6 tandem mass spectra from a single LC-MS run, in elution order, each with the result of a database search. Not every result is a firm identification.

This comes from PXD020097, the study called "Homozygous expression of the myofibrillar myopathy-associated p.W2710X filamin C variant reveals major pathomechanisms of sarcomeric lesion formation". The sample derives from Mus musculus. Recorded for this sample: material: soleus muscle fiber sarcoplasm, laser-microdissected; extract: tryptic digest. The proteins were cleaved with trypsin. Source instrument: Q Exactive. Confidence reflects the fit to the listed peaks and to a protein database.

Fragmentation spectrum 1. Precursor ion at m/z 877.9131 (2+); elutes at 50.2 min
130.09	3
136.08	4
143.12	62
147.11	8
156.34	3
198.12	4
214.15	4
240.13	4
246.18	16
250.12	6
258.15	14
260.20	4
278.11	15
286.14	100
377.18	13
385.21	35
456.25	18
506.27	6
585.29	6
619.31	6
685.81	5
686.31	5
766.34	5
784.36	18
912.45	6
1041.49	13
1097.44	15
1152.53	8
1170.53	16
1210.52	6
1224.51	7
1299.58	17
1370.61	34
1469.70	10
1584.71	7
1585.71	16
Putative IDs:
#1 (cam)-IDVAEEEKYDMEVK, highly likely
Matched intensity: 80%
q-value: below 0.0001
Source protein: Troponin I, fast skeletal muscle (Tnni2, P13412)
Neutral mass: 1753.812 Da
Annotation: 286.14 -> b2+, 143.12 -> a1+, 385.21 -> b3+, 1370.61 -> y11+, 784.36 -> y6+, 456.25 -> b4+, 1299.58 -> y10+, 246.18 -> y2+, 1170.53 -> y9+, 258.15 -> a2+, 1041.49 -> y8+, 1469.70 -> y12+, 147.11 -> y1+, 1152.53 -> y9-H2O+, 1584.71 -> y13+, 912.45 -> y7+, 506.27 -> y4+, 585.29 -> b5+, 686.31 -> y11++ 13C, 766.34 -> y6-H2O+, 685.81 -> y11++, 136.08 -> imm Y, 130.09 -> y1-NH3+

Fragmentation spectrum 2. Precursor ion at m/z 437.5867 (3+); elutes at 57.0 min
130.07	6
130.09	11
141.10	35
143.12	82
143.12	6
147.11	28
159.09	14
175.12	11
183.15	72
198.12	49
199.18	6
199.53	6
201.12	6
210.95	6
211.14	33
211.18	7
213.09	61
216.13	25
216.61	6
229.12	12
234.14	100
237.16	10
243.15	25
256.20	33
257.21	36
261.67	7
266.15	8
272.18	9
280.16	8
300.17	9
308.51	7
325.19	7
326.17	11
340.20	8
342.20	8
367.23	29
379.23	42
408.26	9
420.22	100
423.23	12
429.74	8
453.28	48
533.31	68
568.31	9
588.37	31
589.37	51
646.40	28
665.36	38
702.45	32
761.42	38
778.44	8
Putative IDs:
#1 (cam)-GKPIPDIIWSK, more likely than not
#2 GK(cam)PIPDIIWSK, less likely
The peaks do not settle the modification site.
Neutral mass: 1309.738 Da
Annotation (top candidate): 234.14 -> y2+, 420.22 -> y3+, 183.15 -> internal-PI-CO, 533.31 -> y4+, 213.09 -> internal-PD, 453.28 -> b4+, 665.36 -> b6+, 761.42 -> y6+, 211.14 -> internal-PI, 646.40 -> y5+, 147.11 -> y1+, 243.15 -> b2+, 216.13 -> y2-H2O+, 159.09 -> imm W, 229.12 -> internal-DI, 423.23 -> internal-PIPD, 130.09 -> y1-NH3+, 326.17 -> internal-IPD, 272.18 -> internal-IW-CO, 300.17 -> internal-IW, 778.44 -> b7+, 429.74 -> y7++, 340.20 -> b3+, 342.20 -> internal-DII, 201.12 -> internal-DI-CO

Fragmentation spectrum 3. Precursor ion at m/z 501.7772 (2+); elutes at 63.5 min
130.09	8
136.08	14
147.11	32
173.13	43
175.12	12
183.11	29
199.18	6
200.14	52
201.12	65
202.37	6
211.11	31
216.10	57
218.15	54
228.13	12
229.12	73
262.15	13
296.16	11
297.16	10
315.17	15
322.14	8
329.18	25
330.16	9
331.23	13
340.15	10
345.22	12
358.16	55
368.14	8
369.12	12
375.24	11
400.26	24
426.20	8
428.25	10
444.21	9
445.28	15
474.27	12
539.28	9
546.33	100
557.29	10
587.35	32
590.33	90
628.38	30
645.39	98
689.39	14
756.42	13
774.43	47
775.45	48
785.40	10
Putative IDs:
#1 (fo)-SLEVTNIAK, highly likely
Matched intensity: 64%
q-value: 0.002
Source protein: Titin (Ttn, A2ASS6)
Neutral mass: 1001.540 Da
Annotation: 546.33 -> y5+, 645.39 -> y6+, 229.12 -> b2+, 201.12 -> a2+, 216.10 -> internal-TN, 358.16 -> b3+, 218.15 -> y2+, 200.14 -> y2-H2O+, 774.43 -> y7+, 147.11 -> y1+, 211.11 -> b2-H2O+, 329.18 -> internal-TNI, 445.28 -> y4+, 315.17 -> internal-VTN, 756.42 -> y7-H2O+, 331.23 -> y3+, 228.13 -> internal-NI, 297.16 -> internal-VTN-H2O, 340.15 -> b3-H2O+, 428.25 -> y4-NH3+, 785.40 -> b7+, 444.21 -> internal-EVTN, 330.16 -> a3+, 130.09 -> y1-NH3+

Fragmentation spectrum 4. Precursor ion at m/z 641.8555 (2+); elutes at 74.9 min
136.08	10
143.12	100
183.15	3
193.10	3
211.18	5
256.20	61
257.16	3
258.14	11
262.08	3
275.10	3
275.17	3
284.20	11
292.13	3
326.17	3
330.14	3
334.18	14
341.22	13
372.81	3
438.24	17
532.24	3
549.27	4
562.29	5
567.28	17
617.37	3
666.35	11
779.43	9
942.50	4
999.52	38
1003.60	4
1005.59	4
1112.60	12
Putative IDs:
#1 (cam)-ILGYIVEYQK, highly likely
Matched intensity: 89%
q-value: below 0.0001
Source protein: Titin (Ttn, A2ASS6)
Neutral mass: 1281.696 Da
Annotation: 143.12 -> a1+, 256.20 -> a2+, 999.52 -> y8+, 567.28 -> y4+, 438.24 -> y3+, 334.18 -> internal-LGY, 341.22 -> b3+, 1112.60 -> y9+, 666.35 -> y5+, 284.20 -> b2+, 258.14 -> y2-NH3+, 136.08 -> imm Y, 779.43 -> y6+, 942.50 -> y7+, 549.27 -> y4-H2O+, 275.17 -> y2+, 292.13 -> internal-YQ, 257.16 -> y2-H2O+, 617.37 -> b5+

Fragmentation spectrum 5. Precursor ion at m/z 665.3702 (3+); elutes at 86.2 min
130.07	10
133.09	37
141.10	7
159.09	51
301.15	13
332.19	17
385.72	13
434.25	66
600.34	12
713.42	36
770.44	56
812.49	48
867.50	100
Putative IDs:
#1 (cam)-KDSVLLVWEPPIIDGGAK, less likely
Neutral mass: 1993.089 Da
Annotation: 867.50 -> y9+, 434.25 -> y9++, 770.44 -> y8+, 159.09 -> imm W, 812.49 -> b7+, 713.42 -> b6+, 332.19 -> y4+, 385.72 -> y8++, 301.15 -> b2+, 600.34 -> b5+

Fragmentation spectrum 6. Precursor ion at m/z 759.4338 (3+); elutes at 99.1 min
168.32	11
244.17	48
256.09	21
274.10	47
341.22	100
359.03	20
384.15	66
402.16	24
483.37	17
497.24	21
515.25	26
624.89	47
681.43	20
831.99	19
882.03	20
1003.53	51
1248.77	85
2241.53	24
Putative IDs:
#1 (fo)-SSAQLVVSDIPVVLTRPLEPK, less likely
#2 S(fo)SAQLVVSDIPVVLTRPLEPK, less likely
#3 SS(fo)AQLVVSDIPVVLTRPLEPK, less likely
The peaks do not settle the modification site.
Neutral mass: 2275.280 Da
Annotation (top candidate): 341.22 -> internal-QLV, 1248.77 -> y11+, 384.15 -> b4-H2O+, 244.17 -> y2+, 624.89 -> y11++, 274.10 -> b3+, 515.25 -> b5+, 402.16 -> b4+, 256.09 -> b3-H2O+, 497.24 -> b5-H2O+, 681.43 -> y12++, 831.99 -> y15++